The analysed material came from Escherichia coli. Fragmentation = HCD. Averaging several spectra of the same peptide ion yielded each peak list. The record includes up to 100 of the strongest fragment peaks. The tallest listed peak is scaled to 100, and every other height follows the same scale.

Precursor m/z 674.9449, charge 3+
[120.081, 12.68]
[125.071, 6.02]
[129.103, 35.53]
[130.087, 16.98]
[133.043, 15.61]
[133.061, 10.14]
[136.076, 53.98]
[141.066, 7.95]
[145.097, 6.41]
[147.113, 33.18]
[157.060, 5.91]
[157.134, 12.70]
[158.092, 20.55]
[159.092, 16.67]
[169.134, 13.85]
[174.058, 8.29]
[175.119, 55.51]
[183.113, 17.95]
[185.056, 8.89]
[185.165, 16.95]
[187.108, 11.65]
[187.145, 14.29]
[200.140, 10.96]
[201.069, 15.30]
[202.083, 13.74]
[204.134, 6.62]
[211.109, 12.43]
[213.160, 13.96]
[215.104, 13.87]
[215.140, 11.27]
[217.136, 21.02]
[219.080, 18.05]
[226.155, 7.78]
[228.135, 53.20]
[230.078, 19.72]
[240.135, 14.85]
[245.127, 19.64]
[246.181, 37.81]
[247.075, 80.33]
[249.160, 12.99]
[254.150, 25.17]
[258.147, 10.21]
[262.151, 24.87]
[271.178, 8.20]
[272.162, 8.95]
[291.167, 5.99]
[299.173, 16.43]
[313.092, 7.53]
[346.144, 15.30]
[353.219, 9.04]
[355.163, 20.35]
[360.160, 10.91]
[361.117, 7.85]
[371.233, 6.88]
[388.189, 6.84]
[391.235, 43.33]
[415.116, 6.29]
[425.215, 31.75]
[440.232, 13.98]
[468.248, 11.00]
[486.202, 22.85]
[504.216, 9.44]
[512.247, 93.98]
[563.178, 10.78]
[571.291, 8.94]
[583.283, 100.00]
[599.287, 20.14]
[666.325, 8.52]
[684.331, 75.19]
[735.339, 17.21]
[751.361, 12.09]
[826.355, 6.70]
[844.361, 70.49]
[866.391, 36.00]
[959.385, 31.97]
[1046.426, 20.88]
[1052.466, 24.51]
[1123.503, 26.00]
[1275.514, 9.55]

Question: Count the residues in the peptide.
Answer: Residue count: 18.

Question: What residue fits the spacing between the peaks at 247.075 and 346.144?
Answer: With a residue mass of 99.068, valine (V) matches the gap of 99.069.

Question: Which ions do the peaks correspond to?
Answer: 175.119 -> y1 +R, 262.151 -> y2 +S, 425.215 -> y3 +Y, 512.247 -> y4 +S, 583.283 -> y5 +A, 684.331 -> y6 +T, 844.361 -> y7 +C[Carbamidomethyl], 959.385 -> y8 +D, 1046.426 -> y9 +S, 247.075 -> b2 +MD, 346.144 -> b3 +V, 504.216 -> b5 +GT, 158.092 -> y1-NH3, 245.127 -> y2-NH3, 666.325 -> y6-H2O, 826.355 -> y7-H2O, 486.202 -> b5-H2O, 599.287 -> b6-H2O, 219.080 -> a2, 187.108 -> int(DV-CO), 187.145 -> int(TI-CO), 202.083 -> int(NS), 215.104 -> int(DV), 215.140 -> int(TI), 230.078 -> int(DN), 240.135 -> int(VGT-H2O), 254.150 -> int(GTI-H2O), 258.147 -> int(VGT), 272.162 -> int(GTI), 360.160 -> int(IMD), 361.117 -> int(MDN), 371.233 -> int(VGTI), 133.043 -> Imm-C(cam), 136.076 -> Imm-Y

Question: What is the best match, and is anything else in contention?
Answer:
1. MDVGTIMDNSDC[Carbamidomethyl]TASYSR (prob. 99%)